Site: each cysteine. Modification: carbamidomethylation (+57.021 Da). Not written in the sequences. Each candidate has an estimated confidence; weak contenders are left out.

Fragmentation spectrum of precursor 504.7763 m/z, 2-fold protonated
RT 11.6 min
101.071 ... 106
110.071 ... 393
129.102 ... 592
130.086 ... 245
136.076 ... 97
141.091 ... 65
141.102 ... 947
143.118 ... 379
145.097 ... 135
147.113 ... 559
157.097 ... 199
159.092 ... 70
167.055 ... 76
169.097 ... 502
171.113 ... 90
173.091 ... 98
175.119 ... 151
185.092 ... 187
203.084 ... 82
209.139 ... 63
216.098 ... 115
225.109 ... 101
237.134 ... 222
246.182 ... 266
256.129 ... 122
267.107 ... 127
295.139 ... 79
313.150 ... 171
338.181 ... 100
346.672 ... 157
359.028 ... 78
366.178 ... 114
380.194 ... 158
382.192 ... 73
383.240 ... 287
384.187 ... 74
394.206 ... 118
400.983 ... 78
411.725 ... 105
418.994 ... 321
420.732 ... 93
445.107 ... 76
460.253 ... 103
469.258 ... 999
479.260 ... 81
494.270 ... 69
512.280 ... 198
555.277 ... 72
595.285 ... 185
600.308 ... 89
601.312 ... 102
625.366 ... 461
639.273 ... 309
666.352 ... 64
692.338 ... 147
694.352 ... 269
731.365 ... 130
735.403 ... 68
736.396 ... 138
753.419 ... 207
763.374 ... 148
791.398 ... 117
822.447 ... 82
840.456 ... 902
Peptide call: APSQLEHVK, high, 99%
Modified residues: none
Bonds covered: 8 of 8
Precursor neutral mass: 1007.538 Da
Termini: one end was not made by the enzyme
Fragment ions:
* 101.071 = imm Q
* 110.071 = imm H
* 129.102 = y1-H2O
* 130.086 = y1-NH3
* 141.102 = a2
* 147.113 = y1
* 157.097 = int PS-CO
* 169.097 = b2
* 185.092 = int PS
* 209.139 = int HV-CO
* 216.098 = int SQ
* 237.134 = int HV
* 246.182 = y2
* 256.129 = b3
* 267.107 = int EH
* 295.139 = int PSQ-H2O
* 313.150 = int PSQ
* 366.178 = b4-H2O
* 380.194 = int LEH
* 382.192 = b7++
* 383.240 = y3
* 384.187 = b4
* 411.725 = y7-H2O++
* 420.732 = y7++
* 460.253 = y8-H2O++
* 469.258 = y8++
* 479.260 = b5-H2O
* 494.270 = y4-H2O
* 512.280 = y4
* 555.277 = int PSQLE
* 625.366 = y5
* 692.338 = int PSQLEH
* 736.396 = y6-NH3
* 753.419 = y6
* 763.374 = b7
* 822.447 = y7-H2O
* 840.456 = y7

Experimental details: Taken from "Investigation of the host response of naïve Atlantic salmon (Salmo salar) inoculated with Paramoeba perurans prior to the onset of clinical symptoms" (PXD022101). Biological source: Salmo salar. Sample conditions: material: blood serum. Proteolytic enzyme: trypsin. Instrument: Q Exactive, HCD.